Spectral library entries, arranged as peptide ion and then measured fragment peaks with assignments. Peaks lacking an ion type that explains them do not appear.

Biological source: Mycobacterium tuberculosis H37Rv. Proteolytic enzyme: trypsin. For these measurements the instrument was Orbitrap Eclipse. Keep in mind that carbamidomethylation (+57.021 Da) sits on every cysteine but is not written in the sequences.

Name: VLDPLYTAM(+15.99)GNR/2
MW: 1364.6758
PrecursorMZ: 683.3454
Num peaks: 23
136.0755 14 immonium Y
175.1192 36 y1
185.1649 77 a2
213.1598 24 b2
326.1719 23 internal-LDP
328.1872 19 b3
346.1817 9 y3
374.2101 8 internal-PLY
493.2208 10 y4
500.2588 15 y5-CH4SO
519.7570 28 y9++
564.2579 22 y5
601.3077 30 y6-CH4SO
665.3110 83 y6
764.3712 69 y7-CH4SO
828.3698 74 y7
877.4509 16 y8-CH4SO
941.4554 30 y8
974.5067 100 y9-CH4SO
1038.5052 84 y9
1089.5347 37 y10-CH4SO
1135.5309 9 y10-H2O
1153.5280 31 y10
Probability correct: 99%